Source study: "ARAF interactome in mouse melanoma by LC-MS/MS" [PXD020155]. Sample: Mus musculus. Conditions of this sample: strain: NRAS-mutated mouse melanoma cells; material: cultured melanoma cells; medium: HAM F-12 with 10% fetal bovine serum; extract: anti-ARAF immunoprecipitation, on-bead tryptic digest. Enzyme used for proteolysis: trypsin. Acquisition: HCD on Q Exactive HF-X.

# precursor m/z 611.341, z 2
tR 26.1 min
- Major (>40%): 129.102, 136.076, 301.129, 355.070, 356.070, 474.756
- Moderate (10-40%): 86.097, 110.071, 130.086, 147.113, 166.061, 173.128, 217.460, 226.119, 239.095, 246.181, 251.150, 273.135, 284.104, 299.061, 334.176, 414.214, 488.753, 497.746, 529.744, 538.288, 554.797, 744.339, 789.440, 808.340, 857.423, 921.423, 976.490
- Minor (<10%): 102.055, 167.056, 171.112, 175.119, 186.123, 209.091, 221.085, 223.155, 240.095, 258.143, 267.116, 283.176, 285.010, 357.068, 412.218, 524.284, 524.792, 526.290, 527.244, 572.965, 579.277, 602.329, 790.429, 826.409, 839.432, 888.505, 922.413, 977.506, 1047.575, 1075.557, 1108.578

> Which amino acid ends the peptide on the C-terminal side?
Lysine, written K.

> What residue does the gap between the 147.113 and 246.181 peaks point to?
Gap: 99.068 | Match: valine (V) | Residue mass: 99.068

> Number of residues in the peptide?
Number of residues: 10.

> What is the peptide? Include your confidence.
LGYVSRYHVK (0.99)

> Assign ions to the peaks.
- 147.11: y1
- 246.18: y2
- 789.44: y6
- 888.51: y7
- 526.29: y8²⁺
- 1108.58: y9
- 554.80: y9²⁺
- 171.11: b2
- 334.18: b3
- 839.43: b7
- 976.49: b8
- 488.75: b8²⁺
- 1075.56: b9
- 538.29: b9²⁺
- 129.10: y1-H2O
- 130.09: y1-NH3
- 1047.58: a9
- 602.33: precursor-H2O²⁺
- 86.10: immonium L/I
- 110.07: immonium H
- 136.08: immonium Y

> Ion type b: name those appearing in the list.
b2, b3, b7, b8 and b9.

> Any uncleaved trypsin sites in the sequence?
1 (after R6).